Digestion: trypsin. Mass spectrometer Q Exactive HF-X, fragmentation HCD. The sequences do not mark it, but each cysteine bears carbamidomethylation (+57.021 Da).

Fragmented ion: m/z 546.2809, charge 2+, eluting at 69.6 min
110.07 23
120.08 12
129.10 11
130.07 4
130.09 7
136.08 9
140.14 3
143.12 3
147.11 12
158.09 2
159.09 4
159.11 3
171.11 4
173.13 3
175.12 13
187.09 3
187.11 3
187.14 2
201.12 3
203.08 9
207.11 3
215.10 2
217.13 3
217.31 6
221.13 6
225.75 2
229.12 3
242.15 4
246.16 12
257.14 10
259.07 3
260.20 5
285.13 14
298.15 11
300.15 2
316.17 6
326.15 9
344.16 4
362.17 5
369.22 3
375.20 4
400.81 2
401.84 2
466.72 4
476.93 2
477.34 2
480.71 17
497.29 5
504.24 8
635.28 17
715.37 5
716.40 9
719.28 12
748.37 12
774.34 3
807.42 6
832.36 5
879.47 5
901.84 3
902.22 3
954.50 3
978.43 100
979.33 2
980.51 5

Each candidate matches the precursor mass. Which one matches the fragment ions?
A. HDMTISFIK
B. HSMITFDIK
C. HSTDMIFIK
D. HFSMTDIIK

Chosen: D (HFSMTDIIK).

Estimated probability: 99%
Assignments: y1+ at 147.11, y2+ at 260.20, y7+ at 807.42, y8+ at 954.50, b2+ at 285.13, b6+ at 719.28, b7+ at 832.36, y1-H2O+ at 129.10, y1-NH3+ at 130.09, a2+ at 257.14, H immonium at 110.07, F immonium at 120.08